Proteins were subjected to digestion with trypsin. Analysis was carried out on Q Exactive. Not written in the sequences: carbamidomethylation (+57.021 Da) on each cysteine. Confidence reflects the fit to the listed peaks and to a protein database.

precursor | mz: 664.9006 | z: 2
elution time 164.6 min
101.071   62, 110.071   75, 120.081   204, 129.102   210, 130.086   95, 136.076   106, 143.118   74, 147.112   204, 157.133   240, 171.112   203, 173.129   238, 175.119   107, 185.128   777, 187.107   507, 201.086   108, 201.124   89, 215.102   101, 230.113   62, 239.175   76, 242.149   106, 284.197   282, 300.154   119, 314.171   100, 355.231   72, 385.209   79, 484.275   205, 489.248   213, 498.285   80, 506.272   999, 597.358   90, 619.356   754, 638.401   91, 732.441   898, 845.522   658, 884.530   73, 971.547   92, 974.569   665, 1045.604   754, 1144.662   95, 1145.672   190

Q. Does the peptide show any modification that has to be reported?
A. No, there is none to report.

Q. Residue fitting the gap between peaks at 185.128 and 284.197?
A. They sit 99.069 apart, and that matches valine (V) (residue mass 99.068).

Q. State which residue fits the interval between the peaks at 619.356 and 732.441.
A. gap=113.085; residue=leucine or isoleucine (L/I); residue mass=113.084

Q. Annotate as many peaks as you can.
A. immonium Y (136.08); internal AV-CO (143.12); a2 (157.13); internal AV (171.11); y1 (175.12); b2 (185.13); internal AE (201.09); internal AVA (242.15); b3 (284.20); internal VAE (300.15); internal AEI (314.17); b4 (355.23); b5 (484.28); y4-NH3 (489.25); y4 (506.27); b6 (597.36); y5 (619.36); y6 (732.44); y7 (845.52); y8 (974.57); y9 (1045.60); y10 (1144.66)

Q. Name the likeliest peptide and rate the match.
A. LAVAEILLPAYR, 99%

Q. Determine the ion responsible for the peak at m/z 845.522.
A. What appears at m/z 845.522 is y7, namely the last 7 residues (ILLPAYR), charge 1+.

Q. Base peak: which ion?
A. The identity of the m/z 506.272 peak is y4: the last 4 residues (PAYR), charge 1+.